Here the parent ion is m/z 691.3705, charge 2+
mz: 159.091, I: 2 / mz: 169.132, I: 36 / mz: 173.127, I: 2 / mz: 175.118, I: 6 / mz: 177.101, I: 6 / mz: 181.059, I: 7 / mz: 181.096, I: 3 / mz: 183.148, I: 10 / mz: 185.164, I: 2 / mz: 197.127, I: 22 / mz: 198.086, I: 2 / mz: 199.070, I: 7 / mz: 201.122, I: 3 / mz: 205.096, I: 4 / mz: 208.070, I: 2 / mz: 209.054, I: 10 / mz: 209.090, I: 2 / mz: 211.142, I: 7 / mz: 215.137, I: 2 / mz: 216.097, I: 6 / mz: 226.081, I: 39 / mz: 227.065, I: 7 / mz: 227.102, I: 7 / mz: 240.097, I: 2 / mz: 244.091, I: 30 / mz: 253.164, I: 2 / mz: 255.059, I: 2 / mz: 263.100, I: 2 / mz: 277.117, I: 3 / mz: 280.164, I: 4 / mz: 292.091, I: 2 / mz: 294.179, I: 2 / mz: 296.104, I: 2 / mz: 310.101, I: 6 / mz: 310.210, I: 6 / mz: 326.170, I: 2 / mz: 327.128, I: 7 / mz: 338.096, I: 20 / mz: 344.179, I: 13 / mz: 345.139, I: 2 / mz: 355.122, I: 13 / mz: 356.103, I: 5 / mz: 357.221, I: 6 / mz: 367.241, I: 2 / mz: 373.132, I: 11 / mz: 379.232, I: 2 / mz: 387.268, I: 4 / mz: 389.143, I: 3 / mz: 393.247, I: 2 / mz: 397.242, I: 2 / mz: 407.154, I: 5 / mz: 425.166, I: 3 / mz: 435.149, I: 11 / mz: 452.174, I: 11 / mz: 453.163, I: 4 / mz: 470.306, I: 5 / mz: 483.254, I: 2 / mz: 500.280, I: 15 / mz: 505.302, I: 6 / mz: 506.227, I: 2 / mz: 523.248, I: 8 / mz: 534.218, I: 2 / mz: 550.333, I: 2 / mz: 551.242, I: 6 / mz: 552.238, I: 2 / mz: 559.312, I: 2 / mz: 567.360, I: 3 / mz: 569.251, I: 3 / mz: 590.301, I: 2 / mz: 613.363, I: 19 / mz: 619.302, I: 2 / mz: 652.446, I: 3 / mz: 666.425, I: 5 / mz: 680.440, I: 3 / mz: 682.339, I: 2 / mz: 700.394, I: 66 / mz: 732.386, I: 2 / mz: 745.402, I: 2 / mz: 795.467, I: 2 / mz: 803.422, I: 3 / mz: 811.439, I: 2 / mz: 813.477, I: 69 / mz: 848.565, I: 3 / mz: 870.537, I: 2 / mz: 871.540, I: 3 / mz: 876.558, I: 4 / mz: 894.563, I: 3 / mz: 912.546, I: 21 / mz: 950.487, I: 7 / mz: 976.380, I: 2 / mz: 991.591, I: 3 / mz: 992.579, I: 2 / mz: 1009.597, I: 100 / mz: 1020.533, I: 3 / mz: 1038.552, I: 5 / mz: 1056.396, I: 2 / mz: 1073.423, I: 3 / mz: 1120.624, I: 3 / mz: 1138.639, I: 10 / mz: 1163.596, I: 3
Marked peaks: 169.132 (int(PV-CO)), 173.127 (int(LS-CO)), 183.148 (int(PI-CO)), 197.127 (int(PV)), 201.122 (int(LS)), 209.090 (int(EP-H2O)), 211.142 (int(PI)), 216.097 (a2), 226.081 (b2-H2O), 227.065 (b2-NH3), 227.102 (int(EP)), 244.091 (b2), 310.210 (int(PVL)), 326.170 (y3-H2O), 344.179 (y3), 345.139 (a3), 355.122 (b3-H2O), 356.103 (b3-NH3), 357.221 (int(SLR)), 367.241 (int(LRP)), 373.132 (b3), 397.242 (int(PVLS)), 452.174 (b4-H2O), 453.163 (b4-NH3), 470.306 (int(LSLR)), 483.254 (y4-NH3), 500.280 (y4), 505.302 (y9++), 551.242 (b5-H2O), 569.251 (b5), 613.363 (y5), 666.425 (int(PVLSLR)), 682.339 (b6), 700.394 (y6), 795.467 (y7-H2O), 813.477 (y7), 912.546 (y8), 991.591 (y9-H2O), 992.579 (y9-NH3), 1009.597 (y9), 1020.533 (b9-H2O), 1038.552 (b9), 1120.624 (y10-H2O), 1138.639 (y10)
Match: ENEPVLSLRPID (near certain, 99%)
Modified residues: none
Molecular formula: C60H100N16O21
Mass error: +1.1 ppm
Matched intensity: 74%
Backbone bonds with an ion: 8 of 11

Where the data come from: Proteolysis was carried out with trypsin. The instrument was Q Exactive.